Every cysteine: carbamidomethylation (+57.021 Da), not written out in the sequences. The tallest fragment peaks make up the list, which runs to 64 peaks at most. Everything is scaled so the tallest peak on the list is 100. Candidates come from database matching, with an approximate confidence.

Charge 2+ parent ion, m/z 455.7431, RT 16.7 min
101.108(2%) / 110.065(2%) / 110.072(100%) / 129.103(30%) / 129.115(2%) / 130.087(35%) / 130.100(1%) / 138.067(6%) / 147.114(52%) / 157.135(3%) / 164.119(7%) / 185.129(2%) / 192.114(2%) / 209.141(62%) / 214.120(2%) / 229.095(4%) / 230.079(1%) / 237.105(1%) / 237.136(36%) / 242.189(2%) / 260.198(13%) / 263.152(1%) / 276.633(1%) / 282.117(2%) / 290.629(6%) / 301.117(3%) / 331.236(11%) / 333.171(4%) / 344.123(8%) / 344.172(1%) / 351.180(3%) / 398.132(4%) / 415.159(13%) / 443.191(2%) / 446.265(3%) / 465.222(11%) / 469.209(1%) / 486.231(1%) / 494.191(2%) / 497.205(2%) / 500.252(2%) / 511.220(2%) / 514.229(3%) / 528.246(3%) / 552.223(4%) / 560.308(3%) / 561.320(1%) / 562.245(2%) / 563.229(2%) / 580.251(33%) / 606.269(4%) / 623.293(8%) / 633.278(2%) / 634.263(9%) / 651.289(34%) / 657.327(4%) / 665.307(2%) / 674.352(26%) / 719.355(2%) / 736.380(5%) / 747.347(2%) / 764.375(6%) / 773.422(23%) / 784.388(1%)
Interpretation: HVNNDALK
Reliability: almost certain
PTMs: none
Molecular formula: C38H63N13O13
Calculated mass: 909.4668 Da
Precursor mass error: +5.3 ppm
Intensity explained: 91%
Bonds covered: 7 of 7
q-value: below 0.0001
Interpreted peaks:
101.108  imm. K
110.072  imm. H
129.103  y1-H2O
130.087  y1-NH3
147.114  y1
157.135  internal AL-CO
185.129  internal AL
209.141  a2
214.120  internal VN
229.095  internal NN
230.079  internal ND
237.136  b2
242.189  y2-H2O
260.198  y2
282.117  b5-NH3^2+
290.629  b5^2+
301.117  internal NDA
331.236  y3
333.171  b3-H2O
344.123  internal NND
351.180  b3
415.159  internal NNDA
443.191  internal VNND
446.265  y4
465.222  b4
560.308  y5
562.245  b5-H2O
563.229  b5-NH3
580.251  b5
623.293  a6
633.278  b6-H2O
634.263  b6-NH3
651.289  b6
657.327  y6-NH3
674.352  y6
736.380  a7
747.347  b7-NH3
764.375  b7
773.422  y7

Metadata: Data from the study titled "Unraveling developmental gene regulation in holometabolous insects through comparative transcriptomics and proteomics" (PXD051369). Origin (species): Bombyx mori. Digestion was done with trypsin. Instrument: Orbitrap Exploris 480, HCD.